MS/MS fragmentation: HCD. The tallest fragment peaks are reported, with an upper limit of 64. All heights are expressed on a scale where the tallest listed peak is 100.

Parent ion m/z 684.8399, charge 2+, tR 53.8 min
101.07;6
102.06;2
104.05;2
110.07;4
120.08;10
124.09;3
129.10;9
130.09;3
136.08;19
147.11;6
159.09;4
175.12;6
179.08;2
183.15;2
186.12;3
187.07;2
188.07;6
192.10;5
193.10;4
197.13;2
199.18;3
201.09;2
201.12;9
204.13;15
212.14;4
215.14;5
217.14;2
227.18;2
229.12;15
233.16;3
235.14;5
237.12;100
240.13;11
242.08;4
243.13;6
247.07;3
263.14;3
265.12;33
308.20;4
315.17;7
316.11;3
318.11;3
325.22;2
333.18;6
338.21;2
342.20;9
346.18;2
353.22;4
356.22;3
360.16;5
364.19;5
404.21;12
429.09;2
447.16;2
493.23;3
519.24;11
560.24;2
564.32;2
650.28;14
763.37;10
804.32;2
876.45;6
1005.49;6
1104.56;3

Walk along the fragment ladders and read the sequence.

The precursor, m/z 684.8399 with charge state 2+, has neutral mass 1367.665 Da.

Starting from water plus a proton (19.018), the y series reads from the C-terminus:
y1 147.11: +128.09 = K
y2 204.13: +57.02 = G
y3 333.18: +129.05 = E
y4 404.21: +71.03 = A
y5 519.24: +115.03 = D
y6 650.28: +131.04 = M
y7 763.37: +113.09 = L/I
y8 876.45: +113.08 = L/I
y9 1005.49: +129.04 = E
y10 1104.56: +99.07 = V
Intact peptide (MH+) less the final y ion: 264.11 = possibly T + Y (order not shown)

b series (read from the N-terminus; start 1.007, a proton):
b2 265.12: +264.11 = possibly T + Y (order not shown)
b3 364.19: +99.07 = V
b4 493.23: +129.04 = E

From these steps alone: (264.11 Da)VELLMDAEGK. Leu and Ile weigh the same, so both are written L.

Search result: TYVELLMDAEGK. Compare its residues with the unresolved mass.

TY weighs 264.111, for the gap of 264.11.
The peptide's calculated mass is 1367.664 Da.

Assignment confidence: 0.99
Explained peaks: a2 237.12, b2 265.12, Y immonium 136.08, y2 204.13, internal-VE 229.12, y6 650.28, y4 404.21, y5 519.24, y7 763.37, y1-H2O 129.10, internal-VE-CO 201.12, internal-VEL 342.20, y3-H2O 315.17, y8 876.45, y9 1005.49, internal-EL 243.13, y1 147.11, y3 333.18, internal-YV-CO 235.14, b3 364.19, internal-LMD 360.16, internal-EL-CO 215.14, internal-ELL 356.22, internal-LL-CO 199.18, y10 1104.56, internal-MD 247.07, y1-NH3 130.09, internal-DAE 316.11, internal-YV 263.14, y2-H2O 186.12, internal-MDA 318.11, b4 493.23, internal-MDAE 447.16, internal-AE 201.09, M immonium 104.05, internal-LL 227.18, internal-DA 187.07, E immonium 102.06, internal-ELL-H2O 338.21, b3-H2O 346.18